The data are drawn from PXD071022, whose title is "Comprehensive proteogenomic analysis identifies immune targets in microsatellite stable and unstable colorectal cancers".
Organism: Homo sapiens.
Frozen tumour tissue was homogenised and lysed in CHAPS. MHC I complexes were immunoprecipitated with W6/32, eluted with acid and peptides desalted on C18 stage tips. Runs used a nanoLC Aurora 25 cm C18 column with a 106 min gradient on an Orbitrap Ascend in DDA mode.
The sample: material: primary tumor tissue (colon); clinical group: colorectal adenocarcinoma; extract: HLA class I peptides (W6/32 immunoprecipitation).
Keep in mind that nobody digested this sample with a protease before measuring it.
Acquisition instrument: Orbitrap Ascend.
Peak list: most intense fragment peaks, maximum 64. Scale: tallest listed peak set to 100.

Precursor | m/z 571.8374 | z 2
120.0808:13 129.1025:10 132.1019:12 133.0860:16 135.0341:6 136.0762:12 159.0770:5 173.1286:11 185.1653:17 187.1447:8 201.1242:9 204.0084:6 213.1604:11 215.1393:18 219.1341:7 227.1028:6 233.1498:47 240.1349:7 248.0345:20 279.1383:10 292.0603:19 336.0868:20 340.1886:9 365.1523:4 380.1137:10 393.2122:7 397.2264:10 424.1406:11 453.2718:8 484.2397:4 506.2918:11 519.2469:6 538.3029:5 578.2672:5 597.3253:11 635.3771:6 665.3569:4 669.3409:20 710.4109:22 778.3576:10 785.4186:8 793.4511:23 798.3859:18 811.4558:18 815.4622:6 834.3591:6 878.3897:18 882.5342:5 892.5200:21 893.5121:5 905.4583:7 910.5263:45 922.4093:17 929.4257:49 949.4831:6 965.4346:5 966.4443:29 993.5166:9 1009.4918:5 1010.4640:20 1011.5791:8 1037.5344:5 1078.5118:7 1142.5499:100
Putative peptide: KEPEIITVTL
ID confidence: very strong, 99%
Formula: C52H91N11O17
Theoretical neutral mass: 1141.6594 Da
Error: +0.7 ppm
Cleavages seen: 6 of 9
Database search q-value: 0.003
Taxon: Homo sapiens
Order not fixed by the main ion series: K1-E4
Matched peaks: 233.1498 -> y2; 910.5263 -> b8; 793.4511 -> b7-H2O; 710.4109 -> b6; 892.5200 -> b8-H2O; 215.1393 -> y2-H2O; 811.4558 -> b7; 132.1019 -> y1; 597.3253 -> b5; 506.2918 -> b9++; 397.2264 -> b7-H2O++; 340.1886 -> int(PEI); 453.2718 -> int(PEII); 1011.5791 -> b9; 240.1349 -> b2-H2O; 882.5342 -> a8; 484.2397 -> b4
Probable co-eluting peptide: VLMEMSYRL [z=2] - 213.1604 -> b2; 538.3029 -> y4; 669.3409 -> y5; 798.3859 -> y6; 929.4257 -> y7